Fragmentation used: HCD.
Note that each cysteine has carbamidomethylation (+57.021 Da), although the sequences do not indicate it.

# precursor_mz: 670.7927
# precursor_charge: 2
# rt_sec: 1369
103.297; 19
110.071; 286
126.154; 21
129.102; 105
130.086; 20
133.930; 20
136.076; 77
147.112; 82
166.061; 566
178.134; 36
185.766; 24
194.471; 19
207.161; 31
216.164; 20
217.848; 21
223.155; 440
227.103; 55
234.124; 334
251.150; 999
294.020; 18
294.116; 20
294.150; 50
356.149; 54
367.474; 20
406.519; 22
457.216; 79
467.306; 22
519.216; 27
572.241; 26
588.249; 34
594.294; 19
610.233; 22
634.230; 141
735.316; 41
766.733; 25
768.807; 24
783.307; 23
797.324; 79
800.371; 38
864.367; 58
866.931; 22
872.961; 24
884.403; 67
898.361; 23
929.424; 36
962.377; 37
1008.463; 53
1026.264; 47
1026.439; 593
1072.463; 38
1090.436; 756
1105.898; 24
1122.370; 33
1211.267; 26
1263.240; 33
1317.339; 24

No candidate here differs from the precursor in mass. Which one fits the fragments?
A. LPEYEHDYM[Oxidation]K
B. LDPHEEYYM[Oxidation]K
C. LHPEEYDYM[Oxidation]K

C, i.e. LHPEEYDYM[Oxidation]K. Ion types: b and y; matched: 4 for A, 3 for B and 7 for C.

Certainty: 99%
Interpreted peaks: 110.071 -> imm H, 129.102 -> y1-18, 130.086 -> y1-17, 136.076 -> imm Y, 147.112 -> y1, 223.155 -> a2, 227.103 -> int. PE, 251.150 -> b2, 294.150 -> y2, 356.149 -> int. PEE, 457.216 -> y3, 572.241 -> y4, 735.316 -> y5, 1090.436 -> y8